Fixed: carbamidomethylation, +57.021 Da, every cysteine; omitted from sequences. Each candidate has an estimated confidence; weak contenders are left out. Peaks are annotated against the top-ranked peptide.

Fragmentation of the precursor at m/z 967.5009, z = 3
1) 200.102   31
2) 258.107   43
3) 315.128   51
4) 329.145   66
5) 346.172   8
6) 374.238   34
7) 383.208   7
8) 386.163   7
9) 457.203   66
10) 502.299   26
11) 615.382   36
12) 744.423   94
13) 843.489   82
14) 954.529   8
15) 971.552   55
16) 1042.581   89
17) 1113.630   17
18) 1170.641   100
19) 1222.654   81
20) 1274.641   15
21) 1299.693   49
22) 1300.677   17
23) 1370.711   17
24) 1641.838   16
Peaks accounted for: 374.238 -> y3; 502.299 -> y4; 615.382 -> y5; 744.423 -> y6; 843.489 -> y7; 971.552 -> y8; 1042.581 -> y9; 1113.630 -> y10; 1170.641 -> y11; 1299.693 -> y12; 1370.711 -> y13; 1641.838 -> y16; 1222.654 -> y23(2+); 200.102 -> b3; 329.145 -> b4; 457.203 -> b5; 954.529 -> y8-NH3; 258.107 -> EQ internal; 315.128 -> GEQ internal; 383.208 -> PWV internal; 386.163 -> AGEQ internal
Likeliest peptide: AAGEQPWVIGHIAEAAEGAAQVELQNLK (confident, 99%)
Formula: C128H202N36O41
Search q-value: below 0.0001
Source protein: Phosphoribosylformylglycinamidine cyclo-ligase (purM, Q88MA9)
Species: Pseudomonas putida
Order taken from the database: A1-G3, P6-I12, A13-A15, N26-K28

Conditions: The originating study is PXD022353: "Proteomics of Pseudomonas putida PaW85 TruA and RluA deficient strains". The sample analysed here came from Pseudomonas putida KT2440. Cells grown in M9 glucose + casamino acids to mid-log (OD580 ~1.0); whole-cell proteome trypsin digested; label-free LC-MS/MS on Agilent 1200 nanoLC with LTQ Orbitrap XL; MaxQuant/Perseus quantification. Recorded for this sample: strain: PaW85 (KT2440 isogenic); material: whole cells; genotype: rluA deletion; medium: M9 glucose + casamino acids; time: mid-log phase. Peptides were produced with trypsin as the protease. Instrument = LTQ Orbitrap XL.